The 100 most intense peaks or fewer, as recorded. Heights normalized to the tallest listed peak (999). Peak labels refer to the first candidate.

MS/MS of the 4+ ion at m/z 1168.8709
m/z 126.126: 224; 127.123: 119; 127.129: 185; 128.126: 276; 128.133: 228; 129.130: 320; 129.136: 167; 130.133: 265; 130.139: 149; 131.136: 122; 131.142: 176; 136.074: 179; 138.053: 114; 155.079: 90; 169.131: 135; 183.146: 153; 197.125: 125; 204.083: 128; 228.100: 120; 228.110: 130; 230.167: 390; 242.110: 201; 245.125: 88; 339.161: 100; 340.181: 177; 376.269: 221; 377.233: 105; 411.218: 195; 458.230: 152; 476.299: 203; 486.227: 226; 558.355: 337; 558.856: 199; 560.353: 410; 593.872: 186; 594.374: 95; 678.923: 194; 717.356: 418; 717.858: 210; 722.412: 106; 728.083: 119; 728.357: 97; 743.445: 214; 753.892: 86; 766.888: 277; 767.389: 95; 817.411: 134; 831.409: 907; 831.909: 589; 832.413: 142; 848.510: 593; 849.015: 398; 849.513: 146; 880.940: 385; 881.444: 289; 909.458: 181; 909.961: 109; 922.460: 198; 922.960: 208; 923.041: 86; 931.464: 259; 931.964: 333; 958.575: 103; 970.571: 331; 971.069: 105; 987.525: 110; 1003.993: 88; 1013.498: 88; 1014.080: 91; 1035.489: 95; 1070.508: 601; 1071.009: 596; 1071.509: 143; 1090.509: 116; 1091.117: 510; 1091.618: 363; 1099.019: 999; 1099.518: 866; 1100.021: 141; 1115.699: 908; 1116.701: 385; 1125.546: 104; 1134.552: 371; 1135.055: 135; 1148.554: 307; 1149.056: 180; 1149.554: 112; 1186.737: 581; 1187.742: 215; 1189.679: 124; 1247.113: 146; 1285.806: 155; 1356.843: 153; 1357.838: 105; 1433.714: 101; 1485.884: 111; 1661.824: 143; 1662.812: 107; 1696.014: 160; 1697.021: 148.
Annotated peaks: reporter ion (126.126), reporter ion (127.123), reporter ion (127.129), reporter ion (128.126), reporter ion (128.133), reporter ion (129.130), reporter ion (129.136), reporter ion (130.133), reporter ion (130.139), reporter ion (131.136), reporter ion (131.142), immonium Y (136.074), int GP (155.079), int VP-CO (169.131), int VP (197.125), whole tag (230.167), int PGS (242.110), int PF (245.125), int PGSP (339.161), int PLE (340.181), y1 (376.269), b1 (377.233), int PLEA (411.218), b2 (476.299), int PGSPF (486.227), y6++ (558.355), y6++ 13C (558.856), y3 (560.353), y7++ (593.872), y7++ 13C (594.374), y9++ (678.923), b10++ (717.356), b10++ 13C (717.858), y10++ (743.445), b11++ (766.888), b11++ 13C (767.389), b12++ (831.409), b12++ 13C (831.909), b12++ 13C2 (832.413), y12++ (848.510), y12++ 13C (849.015), y12++ 13C2 (849.513), b13++ (880.940), b13++ 13C (881.444), b14-H2O++ (922.460), b14-H2O++ 13C (922.960), b14++ (931.464), b14++ 13C (931.964), y14++ (970.571), y14++ 13C (971.069), b6 (987.525), b15-H2O++ (1003.993), y15++ (1014.080), b16++ (1070.508), b16++ 13C (1071.009), b16++ 13C2 (1071.509), b17-NH3++ (1090.509), y17++ (1091.117), y17++ 13C (1091.618), b17++ (1099.019), b17++ 13C (1099.518), b17++ 13C2 (1100.021), y6 (1115.699), y6 13C (1116.701), b18++ (1148.554), b18++ 13C (1149.056), b18++ 13C2 (1149.554), y7 (1186.737), y7 13C (1187.742), y8 (1285.806), y9 (1356.843), y9 13C (1357.838), b10 (1433.714), y10 (1485.884), b12 (1661.824), y12 (1696.014), y12 13C (1697.021)
What it could be:
1) (tmt)-FVPREEGPYEVEVTYDGVPVPGSPFPLEAVAPTK(tmt)PSK(tmt) (prob. 0.99)
Mods: a TMT 6/10/11-plex tag on the N-terminus, a TMT 6/10/11-plex tag on K34 and a TMT 6/10/11-plex tag on K37
Precursor mass error: -11.5 ppm
Backbone bonds with an ion: 22 of 36
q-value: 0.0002
Source protein: Filamin-A (Flna, Q8BTM8)
Location: 1033-1069
Organism: Mus musculus
Order taken from the database: P3-E6, G7-E10, Y15-D16, P19-V20, P21-G22, P24-F25, P26-L27, P32-K34, P35-S36

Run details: In terms of species, the sample is from Mus musculus. Conditions of this sample: run type: fraction series; material: striatum; mixed conditions: vehicle + L-dopa and sitagliptin + L-dopa; fraction: fraction 09. Digestion of the proteins employed trypsin. Fragmentation by HCD; spectra measured on Orbitrap Exploris 240.